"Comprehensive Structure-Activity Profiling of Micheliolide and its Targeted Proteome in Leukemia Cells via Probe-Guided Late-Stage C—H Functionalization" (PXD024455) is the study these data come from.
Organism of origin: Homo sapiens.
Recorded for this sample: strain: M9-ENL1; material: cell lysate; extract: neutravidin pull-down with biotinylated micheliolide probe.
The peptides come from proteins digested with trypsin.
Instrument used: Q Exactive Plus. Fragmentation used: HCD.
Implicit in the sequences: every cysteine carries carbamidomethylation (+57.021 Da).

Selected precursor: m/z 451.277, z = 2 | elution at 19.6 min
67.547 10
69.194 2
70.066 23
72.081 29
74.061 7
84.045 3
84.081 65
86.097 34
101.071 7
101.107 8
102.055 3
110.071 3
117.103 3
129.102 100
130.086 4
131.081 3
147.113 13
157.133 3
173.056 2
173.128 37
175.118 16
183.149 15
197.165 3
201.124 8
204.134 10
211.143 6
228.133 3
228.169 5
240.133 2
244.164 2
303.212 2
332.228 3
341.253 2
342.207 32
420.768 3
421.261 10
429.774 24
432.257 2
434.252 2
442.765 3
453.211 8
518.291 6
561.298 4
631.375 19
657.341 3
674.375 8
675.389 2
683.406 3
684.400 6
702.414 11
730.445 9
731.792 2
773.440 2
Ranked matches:
* KVLNKDGK	99%
Chemical formula: C39H72N12O12
Cleavages seen: 5 of 7
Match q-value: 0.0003
Protein: Ribosomal oxygenase 2 (RIOX2, Q8IUF8)
Residues: 111-118
Taxon: Homo sapiens
Residues whose order the peaks leave open: N4-D6
Peak annotations:
147.113,y1
204.134,y2
561.298,y5
674.375,y6
773.440,y7
228.169,b2
341.253,b3
129.102,y1-H2O
130.086,y1-NH3
211.143,b2-NH3
101.107,a1
442.765,p-NH3²⁺
72.081,V immonium
84.081,K-NH3 immonium
86.097,L/I immonium